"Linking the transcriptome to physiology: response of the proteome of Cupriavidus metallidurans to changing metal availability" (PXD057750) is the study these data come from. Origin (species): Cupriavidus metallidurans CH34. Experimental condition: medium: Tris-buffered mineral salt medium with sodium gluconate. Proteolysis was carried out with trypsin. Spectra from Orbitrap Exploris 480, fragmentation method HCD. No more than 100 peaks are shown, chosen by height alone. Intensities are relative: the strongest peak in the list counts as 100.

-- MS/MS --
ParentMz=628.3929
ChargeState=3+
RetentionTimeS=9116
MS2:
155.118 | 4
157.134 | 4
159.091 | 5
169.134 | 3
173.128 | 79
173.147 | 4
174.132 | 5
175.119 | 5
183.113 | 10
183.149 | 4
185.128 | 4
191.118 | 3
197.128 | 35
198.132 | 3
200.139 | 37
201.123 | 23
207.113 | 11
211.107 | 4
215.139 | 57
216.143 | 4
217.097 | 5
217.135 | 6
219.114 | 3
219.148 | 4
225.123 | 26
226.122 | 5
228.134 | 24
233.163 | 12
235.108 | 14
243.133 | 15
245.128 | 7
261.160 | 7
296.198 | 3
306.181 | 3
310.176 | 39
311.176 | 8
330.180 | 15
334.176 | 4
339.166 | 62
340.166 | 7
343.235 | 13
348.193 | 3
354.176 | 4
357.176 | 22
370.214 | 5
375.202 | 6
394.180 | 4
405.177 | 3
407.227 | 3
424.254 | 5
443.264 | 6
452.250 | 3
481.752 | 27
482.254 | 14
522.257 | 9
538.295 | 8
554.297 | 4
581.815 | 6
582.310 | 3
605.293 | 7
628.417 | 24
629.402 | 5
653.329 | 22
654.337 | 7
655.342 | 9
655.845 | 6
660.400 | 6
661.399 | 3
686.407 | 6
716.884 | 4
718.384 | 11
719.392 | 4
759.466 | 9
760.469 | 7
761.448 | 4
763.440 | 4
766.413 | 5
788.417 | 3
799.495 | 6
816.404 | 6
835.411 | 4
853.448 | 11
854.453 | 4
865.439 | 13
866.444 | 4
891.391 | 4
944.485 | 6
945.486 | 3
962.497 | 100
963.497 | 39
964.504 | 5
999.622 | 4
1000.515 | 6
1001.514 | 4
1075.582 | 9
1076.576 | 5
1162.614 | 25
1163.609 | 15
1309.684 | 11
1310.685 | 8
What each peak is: no ion series assigned
Best candidate: none found